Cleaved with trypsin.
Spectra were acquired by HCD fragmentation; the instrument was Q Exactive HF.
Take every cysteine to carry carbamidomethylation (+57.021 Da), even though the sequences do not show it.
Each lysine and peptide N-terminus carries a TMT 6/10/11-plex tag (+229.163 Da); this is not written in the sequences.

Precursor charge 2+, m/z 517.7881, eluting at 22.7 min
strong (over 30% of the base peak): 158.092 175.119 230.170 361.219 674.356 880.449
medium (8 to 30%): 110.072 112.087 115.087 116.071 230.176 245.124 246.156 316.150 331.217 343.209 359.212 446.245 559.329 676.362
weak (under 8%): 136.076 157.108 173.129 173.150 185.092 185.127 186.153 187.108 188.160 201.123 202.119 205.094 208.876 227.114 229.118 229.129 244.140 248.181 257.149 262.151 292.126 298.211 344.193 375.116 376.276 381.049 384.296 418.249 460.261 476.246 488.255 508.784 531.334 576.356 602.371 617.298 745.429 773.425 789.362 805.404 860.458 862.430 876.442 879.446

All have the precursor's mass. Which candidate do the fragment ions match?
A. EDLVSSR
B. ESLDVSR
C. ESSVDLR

B, which is ESLDVSR.

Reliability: almost certain, 99%
Marked peaks:
175.119 → y(1)
262.151 → y(2)
361.219 → y(3)
476.246 → y(4)
676.362 → y(6)
359.212 → b(1)
446.245 → b(2)
559.329 → b(3)
674.356 → b(4)
773.425 → b(5)
860.458 → b(6)
157.108 → y(1)-H2O
158.092 → y(1)-NH3
244.140 → y(2)-H2O
245.124 → y(2)-NH3
343.209 → y(3)-H2O
344.193 → y(3)-NH3
331.217 → a(1)
418.249 → a(2)
531.334 → a(3)
745.429 → a(5)
508.784 → parent-H2O^2
173.129 → internal SL-CO
187.108 → internal VS
201.123 → internal SL
229.118 → internal LD
316.150 → internal SLD
112.087 → imm R-NH3
230.170 → cleaved tag